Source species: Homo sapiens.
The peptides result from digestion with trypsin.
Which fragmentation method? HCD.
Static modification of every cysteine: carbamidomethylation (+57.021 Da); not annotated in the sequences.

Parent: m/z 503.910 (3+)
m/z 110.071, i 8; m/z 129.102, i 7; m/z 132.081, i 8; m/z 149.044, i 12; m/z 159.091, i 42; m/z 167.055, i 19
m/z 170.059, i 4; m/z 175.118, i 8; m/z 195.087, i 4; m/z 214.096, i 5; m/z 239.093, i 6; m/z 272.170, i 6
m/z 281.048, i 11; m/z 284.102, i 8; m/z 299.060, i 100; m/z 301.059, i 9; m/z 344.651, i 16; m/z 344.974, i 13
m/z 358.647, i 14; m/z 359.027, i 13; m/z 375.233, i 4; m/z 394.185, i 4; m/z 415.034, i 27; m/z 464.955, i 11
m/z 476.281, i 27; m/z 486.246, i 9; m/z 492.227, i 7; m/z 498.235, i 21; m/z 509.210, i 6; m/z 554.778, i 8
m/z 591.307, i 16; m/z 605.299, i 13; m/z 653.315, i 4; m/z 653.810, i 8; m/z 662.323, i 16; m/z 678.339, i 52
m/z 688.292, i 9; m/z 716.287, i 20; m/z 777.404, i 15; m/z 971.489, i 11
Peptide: WNTHGHVSDTSIR 99%
Molecular formula: C64H96N22O21
Theoretical neutral mass: 1508.7120 Da
Share of listed intensity explained: 52%
Cleavages seen: 10 of 12
From protein: Gamma-tubulin complex component 6 (TUBGCP6, Q96RT7)
Neutral mass: 1508.708 Da
Residues whose order the peaks leave open: G5-H6, S11-I12
Identified fragments:
175.118 y1
375.233 y3
476.281 y4
591.307 y5
678.339 y6
777.404 y7
971.489 y9
486.246 y9^2+
554.778 y10^2+
605.299 y11^2+
662.323 y12^2+
653.315 y12-H2O^2+
653.810 y12-NH3^2+
284.102 b2-NH3
716.287 b6-NH3
358.647 b6-NH3^2+
509.210 b9-NH3^2+
498.235 precursor-NH3^3+
195.087 internal-HG
110.071 imm(H)
159.091 imm(W)